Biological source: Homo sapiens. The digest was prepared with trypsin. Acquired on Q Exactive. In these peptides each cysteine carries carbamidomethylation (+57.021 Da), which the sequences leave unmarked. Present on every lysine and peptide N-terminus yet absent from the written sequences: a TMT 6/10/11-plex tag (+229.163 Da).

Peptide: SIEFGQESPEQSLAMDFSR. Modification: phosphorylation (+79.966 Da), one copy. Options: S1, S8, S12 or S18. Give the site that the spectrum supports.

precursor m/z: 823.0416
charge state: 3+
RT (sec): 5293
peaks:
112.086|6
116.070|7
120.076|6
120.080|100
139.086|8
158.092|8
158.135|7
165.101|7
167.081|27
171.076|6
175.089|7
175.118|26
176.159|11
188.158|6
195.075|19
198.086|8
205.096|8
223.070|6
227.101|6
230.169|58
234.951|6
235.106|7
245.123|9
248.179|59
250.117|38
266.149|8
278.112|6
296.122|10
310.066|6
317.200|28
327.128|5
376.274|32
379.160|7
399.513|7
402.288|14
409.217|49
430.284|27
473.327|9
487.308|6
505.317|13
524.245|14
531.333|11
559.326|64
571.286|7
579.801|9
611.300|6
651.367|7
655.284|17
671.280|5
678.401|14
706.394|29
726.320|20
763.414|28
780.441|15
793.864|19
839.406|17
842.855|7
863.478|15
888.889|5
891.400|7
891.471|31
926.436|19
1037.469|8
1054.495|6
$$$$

Modification at S8 explains y8 at 926.436 and y9 at 1054.495; modification at S12 does not. The fragment evidence, b3 at 559.326, b4 at 706.394 and b6 at 891.471, agrees with S8 but not with S1. Checked against y3 at 409.217, y6 at 726.320 and y8 at 926.436: S8 fits, no fit for S18. The modification is placed on S8, which gives SIEFGQES[+79.9663]PEQSLAMDFSR.

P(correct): 99%
Labelled peaks: imm. R-NH3 112.086; imm. F 120.080; y1-NH3 158.092; y1 175.118; internal FG 205.096; internal PE 227.101; whole tag 230.169; internal FS 235.106; y2-NH3 245.123; b1 317.200; a2 402.288; y3 409.217; b2 430.284; y4 524.245; a3 531.333; b3 559.326; y5 655.284; a4 678.401; b4 706.394; y6 726.320; b5 763.414; y7 839.406; a6 863.478; b6 891.471; y8 926.436; y9-NH3 1037.469; y9 1054.495